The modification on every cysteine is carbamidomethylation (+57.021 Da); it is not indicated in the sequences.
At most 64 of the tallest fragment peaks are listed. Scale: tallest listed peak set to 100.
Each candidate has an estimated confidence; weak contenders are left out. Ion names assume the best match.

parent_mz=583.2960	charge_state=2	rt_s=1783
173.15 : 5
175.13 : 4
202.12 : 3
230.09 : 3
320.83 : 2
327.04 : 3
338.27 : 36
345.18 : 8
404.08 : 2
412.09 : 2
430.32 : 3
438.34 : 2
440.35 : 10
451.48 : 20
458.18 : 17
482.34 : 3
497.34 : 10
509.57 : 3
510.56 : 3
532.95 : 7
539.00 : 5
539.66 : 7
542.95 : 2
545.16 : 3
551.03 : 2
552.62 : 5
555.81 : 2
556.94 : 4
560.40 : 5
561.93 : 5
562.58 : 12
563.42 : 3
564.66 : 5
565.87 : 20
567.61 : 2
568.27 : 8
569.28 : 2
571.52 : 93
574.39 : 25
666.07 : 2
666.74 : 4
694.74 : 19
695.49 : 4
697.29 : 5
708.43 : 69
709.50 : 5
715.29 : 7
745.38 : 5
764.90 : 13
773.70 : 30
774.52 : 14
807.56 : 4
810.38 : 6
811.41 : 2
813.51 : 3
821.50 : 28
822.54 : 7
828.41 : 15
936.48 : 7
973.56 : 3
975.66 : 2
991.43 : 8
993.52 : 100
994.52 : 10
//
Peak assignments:
  175.13 y1 +R
  338.27 y2 +Y
  451.48 y3 +I
  708.43 y5 +QE
  821.50 y6 +I
  936.48 y7 +D
  993.52 y8 +G
  497.34 y8(2+)
  173.15 b2 +TA
  230.09 b3 +G
  345.18 b4 +D
  458.18 b5 +I
  715.29 b7 +QE
  828.41 b8 +I
  991.43 b9 +Y
  440.35 b5-H2O
  568.27 b6-H2O
  697.29 b7-H2O
  810.38 b8-H2O
  973.56 b9-H2O
  202.12 a3
  574.39 parent-H2O(2+)
  709.50 y5+i
  822.54 y6+i
  994.52 y8+i
Top hit: TAGDIQEIYR (99%)
Modified residues: none
Chemical formula: C50H80N14O18
Precursor mass error: -0.0 ppm
Explained intensity: 57%
Measured neutral mass: 1164.577 Da

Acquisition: Sample from Verticillium longisporum. The sample: strain: Vl43; material: culture supernatant (exoproteome); medium: simulated xylem medium; time: 4 days in test medium after 4 days pre-culture. Proteins were cut into peptides with trypsin. How were the spectra acquired? On LTQ Orbitrap Velos, using CID. The fragment scans are low resolution (about ±0.5 m/z).